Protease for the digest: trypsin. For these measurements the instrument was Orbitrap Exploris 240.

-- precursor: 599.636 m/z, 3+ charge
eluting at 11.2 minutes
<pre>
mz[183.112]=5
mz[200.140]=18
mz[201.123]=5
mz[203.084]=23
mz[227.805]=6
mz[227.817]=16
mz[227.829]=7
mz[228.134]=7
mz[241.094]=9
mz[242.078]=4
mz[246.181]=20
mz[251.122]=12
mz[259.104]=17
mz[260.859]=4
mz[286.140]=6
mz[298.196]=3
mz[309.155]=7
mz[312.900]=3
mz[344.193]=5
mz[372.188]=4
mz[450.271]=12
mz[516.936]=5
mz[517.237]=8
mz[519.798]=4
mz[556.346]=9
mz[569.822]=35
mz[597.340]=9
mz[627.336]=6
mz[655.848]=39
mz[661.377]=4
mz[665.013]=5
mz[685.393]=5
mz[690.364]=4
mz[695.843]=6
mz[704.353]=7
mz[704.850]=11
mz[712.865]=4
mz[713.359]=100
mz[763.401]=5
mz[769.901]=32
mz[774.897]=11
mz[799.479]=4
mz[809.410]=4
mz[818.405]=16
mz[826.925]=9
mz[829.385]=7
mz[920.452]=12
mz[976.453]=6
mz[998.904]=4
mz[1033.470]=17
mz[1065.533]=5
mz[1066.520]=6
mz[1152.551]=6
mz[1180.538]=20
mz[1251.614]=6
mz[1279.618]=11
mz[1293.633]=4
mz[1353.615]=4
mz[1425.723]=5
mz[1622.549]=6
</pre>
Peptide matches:
#1 GSNLN[+0.9840]GDTGRNIFGFVK (confidence 99%)
Molecular formula: C78H121N23O26
Explained intensity: 57%
Precursor neutral mass: 1795.886 Da
Explained peaks:
mz,ion
246.18,y2 +VK
450.27,y4 +GF
597.34,y5 +F
569.82,y10++
627.34,y11++ +D
655.85,y12++ +G
1425.72,y13 +N[+0.9840]
713.36,y13++
769.90,y14++ +L
826.93,y15++ +N
259.10,b3 +GSN
372.19,b4 +L
704.35,y13-H2O++
704.85,y13-NH3++
818.41,y15-NH3++
241.09,b3-H2O
242.08,b3-NH3
344.19,a4
200.14,int NL-CO
228.13,int NL
286.14,int LN[+0.9840]G